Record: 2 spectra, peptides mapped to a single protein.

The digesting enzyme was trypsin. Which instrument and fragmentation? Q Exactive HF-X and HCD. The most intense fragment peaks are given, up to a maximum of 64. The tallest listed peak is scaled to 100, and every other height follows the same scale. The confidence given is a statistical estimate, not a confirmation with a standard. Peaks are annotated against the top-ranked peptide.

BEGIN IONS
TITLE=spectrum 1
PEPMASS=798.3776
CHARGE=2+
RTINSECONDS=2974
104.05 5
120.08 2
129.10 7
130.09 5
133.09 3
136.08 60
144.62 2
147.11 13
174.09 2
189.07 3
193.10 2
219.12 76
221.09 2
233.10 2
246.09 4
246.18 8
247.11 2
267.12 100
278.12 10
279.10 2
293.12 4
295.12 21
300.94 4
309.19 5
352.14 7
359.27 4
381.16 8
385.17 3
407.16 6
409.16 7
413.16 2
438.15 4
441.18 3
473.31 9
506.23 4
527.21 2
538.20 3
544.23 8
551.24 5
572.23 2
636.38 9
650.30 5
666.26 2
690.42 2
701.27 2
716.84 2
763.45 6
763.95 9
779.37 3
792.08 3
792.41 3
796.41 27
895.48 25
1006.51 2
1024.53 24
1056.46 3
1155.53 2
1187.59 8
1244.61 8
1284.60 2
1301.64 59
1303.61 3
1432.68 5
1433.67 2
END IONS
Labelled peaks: 104.05 is immonium M | 129.10 is y_1-H2O | 130.09 is y_1-NH3 | 136.08 is immonium Y | 147.11 is y_1 | 189.07 is int(MG) | 193.10 is int(GY-CO) | 221.09 is int(GY) | 246.09 is int(MGG) | 246.18 is y_2 | 267.12 is a_2 | 278.12 is int(YN) | 293.12 is int(YE) | 295.12 is b_2 | 352.14 is b_3 | 359.27 is y_3 | 381.16 is a_4 | 407.16 is int(GGYE) | 409.16 is b_4 | 438.15 is int(C(cam)YN) | 473.31 is y_4 | 544.23 is a_5 | 551.24 is int(C(cam)YNL) | 572.23 is b_5 | 636.38 is y_5 | 701.27 is b_6 | 716.84 is y_12++ | 796.41 is y_6 | 895.48 is y_7 | 1006.51 is y_8-H2O | 1024.53 is y_8 | 1187.59 is y_9 | 1244.61 is y_10 | 1284.60 is y_11-NH3 | 1301.64 is y_11 | 1432.68 is y_12
Rank 1: YMGGYEVC(cam)YNLVK
Conf.: 99%

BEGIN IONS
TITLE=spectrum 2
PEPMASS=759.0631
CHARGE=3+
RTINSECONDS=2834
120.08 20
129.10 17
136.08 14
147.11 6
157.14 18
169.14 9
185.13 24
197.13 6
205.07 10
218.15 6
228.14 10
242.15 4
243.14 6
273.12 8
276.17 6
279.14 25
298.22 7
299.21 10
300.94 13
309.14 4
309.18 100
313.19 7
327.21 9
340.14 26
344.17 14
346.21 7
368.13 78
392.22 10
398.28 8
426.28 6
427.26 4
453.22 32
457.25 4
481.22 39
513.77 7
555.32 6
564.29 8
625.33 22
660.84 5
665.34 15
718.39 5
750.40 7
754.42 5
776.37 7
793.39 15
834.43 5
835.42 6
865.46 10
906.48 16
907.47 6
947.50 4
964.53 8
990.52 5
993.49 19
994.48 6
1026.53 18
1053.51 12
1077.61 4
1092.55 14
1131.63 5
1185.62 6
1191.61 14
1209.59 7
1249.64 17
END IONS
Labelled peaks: 129.10 is y_1-H2O | 147.11 is y_1 | 157.14 is a_2 | 185.13 is b_2 | 218.15 is y_2 | 273.12 is int(ASN) | 298.22 is b_3 | 344.17 is int(PVM(ox)) | 346.21 is y_4 | 427.26 is b_4 | 457.25 is int(PVM(ox)I) | 555.32 is b_6 | 564.29 is y_6 | 625.33 is y_12++ | 660.84 is y_13++ | 665.34 is y_7 | 754.42 is b_8 | 776.37 is y_8-NH3 | 793.39 is y_8 | 906.48 is y_9 | 1026.53 is b_11 | 1053.51 is y_10 | 1249.64 is y_12
Rank 1: AILEGAQASNAPVM(ox)IQTSMGAAK
Conf.: 99%

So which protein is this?
Class II fructose-bisphosphate aldolase (RAK27_14945, A0AAW9KCY8, Carnobacterium maltaromaticum).

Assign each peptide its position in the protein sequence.
AILEGAQASNAPVMIQTSMGAAK (33-55), YMGGYEVCYNLVK (56-68).

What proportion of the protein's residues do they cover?
Coverage = 36/288 residues = 12%.